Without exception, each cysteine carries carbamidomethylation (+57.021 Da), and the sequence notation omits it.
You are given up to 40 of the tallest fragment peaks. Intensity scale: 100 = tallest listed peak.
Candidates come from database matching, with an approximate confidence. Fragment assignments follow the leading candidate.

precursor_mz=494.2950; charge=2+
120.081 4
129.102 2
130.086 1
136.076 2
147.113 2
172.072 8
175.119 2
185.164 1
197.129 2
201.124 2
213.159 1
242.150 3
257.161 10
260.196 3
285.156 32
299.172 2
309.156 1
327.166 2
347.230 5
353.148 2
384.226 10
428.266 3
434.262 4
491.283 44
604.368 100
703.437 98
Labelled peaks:
m/z 147.113: y1
m/z 260.196: y2
m/z 347.230: y3
m/z 434.262: y4
m/z 491.283: y5
m/z 604.368: y6
m/z 703.437: y7
m/z 172.072: b2
m/z 285.156: b3
m/z 384.226: b4
m/z 129.102: y1-H2O
m/z 130.086: y1-NH3
m/z 257.161: a3
m/z 185.164: int LV-CO
m/z 201.124: int SL
m/z 213.159: int LV
Candidate: [Carbamyl]-GALVLGSSLK (prob. 85%)
Calculated mass: 986.5760 Da; Precursor error: -0.6 ppm; Matched intensity: 94%; Bonds covered: 8 of 9; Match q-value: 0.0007; Source protein: Glycogenin-1 (GYG1, P46976); Protein's organism: Homo sapiens; Neutral mass: 986.575 Da; Stretches of unproven order: G1-A2

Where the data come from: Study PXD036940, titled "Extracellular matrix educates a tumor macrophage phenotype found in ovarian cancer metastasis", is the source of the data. The analysed material came from Homo sapiens. Recorded for this sample: clinical group: ovarian cancer metastasis; extract: ECM enrichment, urea solubilization, trypsin digest. Protein cleavage by trypsin. The measurements were made on Q Exactive.